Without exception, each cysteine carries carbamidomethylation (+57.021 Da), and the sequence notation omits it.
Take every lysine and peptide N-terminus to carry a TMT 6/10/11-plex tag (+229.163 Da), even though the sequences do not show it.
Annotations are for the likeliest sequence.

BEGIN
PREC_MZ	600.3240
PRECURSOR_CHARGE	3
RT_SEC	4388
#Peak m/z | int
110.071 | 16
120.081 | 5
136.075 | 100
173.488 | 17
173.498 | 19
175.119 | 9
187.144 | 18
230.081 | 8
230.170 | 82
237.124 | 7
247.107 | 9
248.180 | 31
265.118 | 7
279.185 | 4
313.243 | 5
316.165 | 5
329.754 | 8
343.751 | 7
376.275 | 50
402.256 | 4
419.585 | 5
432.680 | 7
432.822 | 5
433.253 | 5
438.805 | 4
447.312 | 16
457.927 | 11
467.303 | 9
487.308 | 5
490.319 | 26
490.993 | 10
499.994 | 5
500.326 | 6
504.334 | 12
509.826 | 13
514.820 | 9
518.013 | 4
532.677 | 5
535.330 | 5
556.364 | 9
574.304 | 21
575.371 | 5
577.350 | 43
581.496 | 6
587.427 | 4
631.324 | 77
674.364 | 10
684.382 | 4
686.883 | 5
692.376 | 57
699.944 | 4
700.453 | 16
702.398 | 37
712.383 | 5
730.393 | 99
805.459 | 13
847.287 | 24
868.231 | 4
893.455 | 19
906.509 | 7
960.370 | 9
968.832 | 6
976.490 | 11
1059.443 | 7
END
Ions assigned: 376.275 y1+, 490.319 y2+, 577.350 y3+, 692.376 y4+, 805.459 y5+, 906.509 y6+, 402.256 b2+, 574.304 b4+, 631.324 b5+, 730.393 b6+, 893.455 b7+, 674.364 y4-H2O+, 712.383 b6-H2O+, 976.490 b8-H2O+, 702.398 a6+, 237.124 internal YT-CO, 247.107 internal YT-H2O, 265.118 internal YT, 136.075 imm(Y), 230.170 whole tag
Suggested sequence: TAGDGVYTLDSNK
Assignment confidence: 0.99
Competing matches: nothing close
PTMs: only the fixed ones
Matched intensity: 64%
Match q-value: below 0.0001
Neutral mass: 1797.950 Da
Order taken from the database: T1-A2, G3-D4

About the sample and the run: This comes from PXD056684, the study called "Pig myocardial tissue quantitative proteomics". The sample derives from Sus scrofa domesticus. Sample details: strain: Large White; material: myocardial tissue. The peptides come from proteins digested with trypsin. Measured on Orbitrap Fusion (HCD).